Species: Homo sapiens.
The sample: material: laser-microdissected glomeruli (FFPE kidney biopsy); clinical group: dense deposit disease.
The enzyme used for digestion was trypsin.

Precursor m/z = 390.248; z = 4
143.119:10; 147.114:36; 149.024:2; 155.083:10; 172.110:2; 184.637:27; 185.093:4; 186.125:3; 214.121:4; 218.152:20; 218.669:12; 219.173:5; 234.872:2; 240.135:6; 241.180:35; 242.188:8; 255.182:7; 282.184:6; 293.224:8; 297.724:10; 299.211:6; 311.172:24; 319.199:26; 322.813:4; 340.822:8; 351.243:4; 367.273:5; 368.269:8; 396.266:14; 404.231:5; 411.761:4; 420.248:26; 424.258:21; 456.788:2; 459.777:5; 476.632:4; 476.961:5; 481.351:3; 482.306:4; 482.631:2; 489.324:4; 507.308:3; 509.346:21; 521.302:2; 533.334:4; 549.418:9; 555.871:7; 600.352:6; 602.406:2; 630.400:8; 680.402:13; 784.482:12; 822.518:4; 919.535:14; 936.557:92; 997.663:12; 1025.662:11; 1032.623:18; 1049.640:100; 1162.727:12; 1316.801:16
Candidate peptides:
- LKGPLLNK[+14.0157]FLTTAK - 90%
Monoisotopic mass: 1556.9654 Da
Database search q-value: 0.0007
Protein match: Complement C3 (C3, P01024)
Protein positions: 1202-1215
Organism: Homo sapiens
Neutral mass: 1556.963 Da
Marked peaks: 147.114: y1, 155.083: GP internal, 186.125: KG internal, 218.152: y2, 242.188: b2, 282.184: b3-17, 299.211: b3, 319.199: y3, 368.269: a4, 396.266: b4, 404.231: NK[+14.0157]F internal, 411.761: y7(2+), 420.248: y4, 459.777: y8-18(2+), 481.351: a5, 482.306: y13(3+), 509.346: b5, 533.334: y5, 630.400: y11(2+), 680.402: y6, 822.518: y7, 919.535: y8-17, 936.557: y8, 997.663: a9, 1025.662: b9, 1032.623: y9-17, 1049.640: y9, 1162.727: y10, 1316.801: y12